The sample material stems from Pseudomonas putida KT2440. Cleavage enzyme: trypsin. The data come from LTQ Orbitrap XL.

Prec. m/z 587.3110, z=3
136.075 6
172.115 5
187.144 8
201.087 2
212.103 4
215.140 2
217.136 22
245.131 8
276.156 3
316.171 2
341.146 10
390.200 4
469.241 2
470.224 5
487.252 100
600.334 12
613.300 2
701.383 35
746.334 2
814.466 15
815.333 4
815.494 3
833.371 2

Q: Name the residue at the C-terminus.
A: K, lysine.

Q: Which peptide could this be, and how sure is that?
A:
* MLAESVDSLITIPNEK (confidence 99%)

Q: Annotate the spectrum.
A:
y4	487.252
y6	701.383
a2	217.136
y7	814.466
y5	600.334
internal-PNE	341.146
internal-IT-CO	187.144
b2	245.131
y4-NH3	470.224
internal-PN	212.103
y3	390.200
y2	276.156
b8	833.371
internal-AE	201.087
internal-IT	215.140
b7	746.334
b3	316.171
y4-H2O	469.241
b6-H2O	613.300